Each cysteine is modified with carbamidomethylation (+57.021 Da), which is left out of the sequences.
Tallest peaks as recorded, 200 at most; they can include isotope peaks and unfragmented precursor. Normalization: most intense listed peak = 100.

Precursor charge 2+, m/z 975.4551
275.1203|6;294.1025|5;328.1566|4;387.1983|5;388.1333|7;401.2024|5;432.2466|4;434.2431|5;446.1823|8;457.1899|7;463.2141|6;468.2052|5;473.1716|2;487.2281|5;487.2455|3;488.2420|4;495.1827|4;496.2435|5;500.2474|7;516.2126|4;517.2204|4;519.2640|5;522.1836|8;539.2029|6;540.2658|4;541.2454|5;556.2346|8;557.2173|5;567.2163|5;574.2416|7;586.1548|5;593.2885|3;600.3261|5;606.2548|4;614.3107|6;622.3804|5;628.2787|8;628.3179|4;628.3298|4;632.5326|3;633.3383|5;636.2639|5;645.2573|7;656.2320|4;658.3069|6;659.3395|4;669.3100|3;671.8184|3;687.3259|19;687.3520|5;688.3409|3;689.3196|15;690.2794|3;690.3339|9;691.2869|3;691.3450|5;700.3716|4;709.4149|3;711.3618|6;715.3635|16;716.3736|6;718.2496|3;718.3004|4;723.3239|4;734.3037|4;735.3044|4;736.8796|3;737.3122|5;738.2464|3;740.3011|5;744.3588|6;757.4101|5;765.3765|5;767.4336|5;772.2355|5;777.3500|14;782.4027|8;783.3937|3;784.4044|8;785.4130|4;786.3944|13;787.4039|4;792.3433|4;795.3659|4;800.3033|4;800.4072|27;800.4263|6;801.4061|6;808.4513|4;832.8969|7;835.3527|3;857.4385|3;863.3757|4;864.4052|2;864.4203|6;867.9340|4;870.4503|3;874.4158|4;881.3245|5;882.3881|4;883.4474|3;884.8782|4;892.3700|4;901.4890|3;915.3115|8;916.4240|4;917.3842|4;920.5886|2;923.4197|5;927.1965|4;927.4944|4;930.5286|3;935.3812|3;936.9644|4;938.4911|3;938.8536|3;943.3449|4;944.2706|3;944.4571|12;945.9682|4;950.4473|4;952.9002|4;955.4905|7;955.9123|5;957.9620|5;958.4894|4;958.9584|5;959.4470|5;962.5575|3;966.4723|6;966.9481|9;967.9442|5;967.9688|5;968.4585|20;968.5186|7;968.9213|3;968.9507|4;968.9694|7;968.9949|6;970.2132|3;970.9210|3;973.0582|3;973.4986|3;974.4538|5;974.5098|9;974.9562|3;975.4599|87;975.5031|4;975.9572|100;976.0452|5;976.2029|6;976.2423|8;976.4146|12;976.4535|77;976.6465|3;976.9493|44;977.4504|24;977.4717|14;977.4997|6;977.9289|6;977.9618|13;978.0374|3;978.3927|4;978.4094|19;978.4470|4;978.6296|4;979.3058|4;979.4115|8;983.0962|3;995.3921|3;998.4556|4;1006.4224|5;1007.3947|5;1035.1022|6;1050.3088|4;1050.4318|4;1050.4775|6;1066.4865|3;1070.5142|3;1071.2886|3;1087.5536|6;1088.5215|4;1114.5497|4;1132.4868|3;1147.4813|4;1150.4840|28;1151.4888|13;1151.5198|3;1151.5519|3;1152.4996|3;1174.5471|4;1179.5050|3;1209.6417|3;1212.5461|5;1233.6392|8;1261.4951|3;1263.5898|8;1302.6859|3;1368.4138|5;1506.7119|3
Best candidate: TADGTQLLTADSSGGSTPDR
How sure: 90%
Other possibilities: none close
Modified residues: none | Monoisotopic mass: 1948.8974 Da | Precursor error: -0.9 ppm | Share of listed intensity explained: 16% | Cleavages seen: 10 of 19 | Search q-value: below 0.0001 | Protein match: Sushi domain-containing protein 2 (SUSD2, Q9UGT4) | Residues: 369-388 | Taxon: Homo sapiens | Measured neutral mass: 1948.896 Da | Stretches of unproven order: T1-T5, T9-A10, G14-S16, P18-R20
Ion assignments: 1150.4840 is y12+, 800.4072 is b8+, 978.4094 is y10+, 687.3259 is b7+, 689.3196 is y7+, 1151.4888 is y12+ iso1, 966.9481 is precursor-NH3++, 556.2346 is b6-H2O+, 446.1823 is b5+, 1263.5898 is y13+, 782.4027 is b8-H2O+, 574.2416 is b6+, 801.4061 is b8+ iso1, 401.2024 is int. LTAD, 557.2173 is b6-NH3+, 387.1983 is y3+, 863.3757 is y9+, 516.2126 is y11-H2O++, 488.2420 is y4+, 916.4240 is y19-NH3++, 1174.5471 is b12+, 783.3937 is b8-NH3+, 669.3100 is b7-H2O+, 1132.4868 is y12-H2O+, 883.4474 is b9-H2O+, 1152.4996 is y12+ iso2

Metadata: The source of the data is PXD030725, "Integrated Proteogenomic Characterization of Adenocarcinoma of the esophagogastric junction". The sample was prepared from Homo sapiens. Sample conditions: material: esophagogastric junction tissue. The sample was digested using trypsin. For these measurements the instrument was autoflex.